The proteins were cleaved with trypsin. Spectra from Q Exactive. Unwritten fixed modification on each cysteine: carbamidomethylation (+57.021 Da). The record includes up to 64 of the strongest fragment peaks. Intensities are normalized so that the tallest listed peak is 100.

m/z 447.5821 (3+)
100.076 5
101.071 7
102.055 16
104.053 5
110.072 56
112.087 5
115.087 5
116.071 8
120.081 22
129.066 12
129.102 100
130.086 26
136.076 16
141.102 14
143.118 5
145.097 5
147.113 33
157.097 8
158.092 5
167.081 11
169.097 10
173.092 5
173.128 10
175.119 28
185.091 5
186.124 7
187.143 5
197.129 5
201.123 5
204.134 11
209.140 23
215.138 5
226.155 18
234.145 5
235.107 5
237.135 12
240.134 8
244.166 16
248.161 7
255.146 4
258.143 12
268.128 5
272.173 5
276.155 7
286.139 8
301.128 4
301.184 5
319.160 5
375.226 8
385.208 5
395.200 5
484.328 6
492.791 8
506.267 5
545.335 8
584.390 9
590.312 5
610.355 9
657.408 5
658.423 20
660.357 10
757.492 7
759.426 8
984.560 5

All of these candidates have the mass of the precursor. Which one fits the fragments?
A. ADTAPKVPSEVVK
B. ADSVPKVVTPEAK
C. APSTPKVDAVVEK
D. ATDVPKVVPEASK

Option C, APSTPKVDAVVEK. The counts of b and y ions that match are 2 for A, 1 for B, 9 for C and 3 for D.

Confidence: good
Peak assignments: 102.055 = immonium E, 129.102 = y1-18, 130.086 = y1-17, 141.102 = a2, 147.113 = y1, 169.097 = b2, 258.143 = y2-18, 268.128 = internal-PST-18, 276.155 = y2, 286.139 = internal-PST, 375.226 = y3, 385.208 = internal-VDAV, 492.791 = y9^2+, 545.335 = y5, 610.355 = internal-PSTPKV, 660.357 = y6, 759.426 = y7, 984.560 = y9